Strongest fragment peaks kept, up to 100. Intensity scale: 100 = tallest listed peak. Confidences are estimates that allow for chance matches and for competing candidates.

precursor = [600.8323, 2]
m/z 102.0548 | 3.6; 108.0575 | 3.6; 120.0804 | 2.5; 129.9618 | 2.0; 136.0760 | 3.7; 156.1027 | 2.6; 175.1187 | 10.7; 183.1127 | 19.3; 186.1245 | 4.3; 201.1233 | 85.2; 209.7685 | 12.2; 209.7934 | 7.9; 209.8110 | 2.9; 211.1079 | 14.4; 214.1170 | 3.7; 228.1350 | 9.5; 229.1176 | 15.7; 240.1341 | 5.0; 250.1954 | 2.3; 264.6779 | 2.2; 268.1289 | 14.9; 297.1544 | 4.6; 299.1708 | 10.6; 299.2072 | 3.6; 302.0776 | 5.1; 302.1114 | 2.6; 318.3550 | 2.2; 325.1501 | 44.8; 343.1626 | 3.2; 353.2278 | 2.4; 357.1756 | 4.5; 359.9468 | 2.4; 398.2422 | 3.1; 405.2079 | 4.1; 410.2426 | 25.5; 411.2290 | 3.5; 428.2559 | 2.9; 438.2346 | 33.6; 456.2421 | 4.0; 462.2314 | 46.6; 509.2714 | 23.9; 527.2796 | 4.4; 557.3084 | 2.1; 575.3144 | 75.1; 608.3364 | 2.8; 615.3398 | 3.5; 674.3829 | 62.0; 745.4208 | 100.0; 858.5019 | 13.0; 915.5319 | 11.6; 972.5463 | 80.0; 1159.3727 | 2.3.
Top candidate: EVGGLAVIGTER (confidence 0.99)
Modified residues: none
Share of listed intensity explained: 83%
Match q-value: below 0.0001
Observed mass: 1199.650 Da
Order not fixed by the main ion series: E1-V2, T10-E11
Ions assigned: 102.0548 a1 | 175.1187 y1 | 201.1233 a2 | 211.1079 b2-H2O | 214.1170 int VGG | 228.1350 int GGL | 229.1176 b2 | 268.1289 b3-H2O | 299.1708 int GGLA | 325.1501 b4-H2O | 343.1626 b4 | 405.2079 y3 | 438.2346 b5-H2O | 456.2421 b5 | 462.2314 y4 | 509.2714 b6-H2O | 527.2796 b6 | 557.3084 y5-H2O | 575.3144 y5 | 608.3364 b7-H2O | 674.3829 y6 | 745.4208 y7 | 858.5019 y8 | 915.5319 y9 | 972.5463 y10

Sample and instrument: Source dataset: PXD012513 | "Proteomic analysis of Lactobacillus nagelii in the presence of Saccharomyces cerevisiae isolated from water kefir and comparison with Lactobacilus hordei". Sample details: organism: Liquorilactobacillus hordei; strain: TMW 1.1822; material: whole culture cells; treatment: none (single culture); time: 10 hour; medium: water kefir medium. The digest was prepared with trypsin. Spectra were acquired by HCD fragmentation; the instrument was Q Exactive HF.